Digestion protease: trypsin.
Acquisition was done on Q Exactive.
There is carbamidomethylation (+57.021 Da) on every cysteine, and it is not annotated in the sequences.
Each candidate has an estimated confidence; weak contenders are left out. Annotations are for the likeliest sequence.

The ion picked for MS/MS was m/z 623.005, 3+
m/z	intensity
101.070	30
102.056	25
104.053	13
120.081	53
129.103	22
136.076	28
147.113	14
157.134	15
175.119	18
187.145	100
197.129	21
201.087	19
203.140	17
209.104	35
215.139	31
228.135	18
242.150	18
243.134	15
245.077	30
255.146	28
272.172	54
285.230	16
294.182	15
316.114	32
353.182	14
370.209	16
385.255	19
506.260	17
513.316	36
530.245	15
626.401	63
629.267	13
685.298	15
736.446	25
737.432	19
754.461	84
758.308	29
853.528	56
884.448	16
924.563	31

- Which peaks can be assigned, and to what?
  101.070 = immonium Q; 102.056 = immonium E; 175.119 = y1; 187.145 = a2; 197.129 = b2-H2O; 201.087 = int. EA; 215.139 = b2; 228.135 = int. VQ; 242.150 = int. QL; 245.077 = int. DE; 255.146 = y2-NH3; 272.172 = y2; 316.114 = int. DEA; 370.209 = int. QLQ; 385.255 = y3; 513.316 = y4; 530.245 = b5; 626.401 = y5; 737.432 = y6-NH3; 754.461 = y6; 853.528 = y7; 924.563 = y8

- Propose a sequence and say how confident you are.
  #1 TLDEAIDNAAVQLQIPR (confidence 99%)

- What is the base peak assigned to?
  At m/z 187.145: a2, corresponding to the first 2 residues (TL), charge 1+, minus CO.

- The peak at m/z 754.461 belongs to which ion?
  m/z 754.461: y6, the last 6 residues (QLQIPR), charge 1+.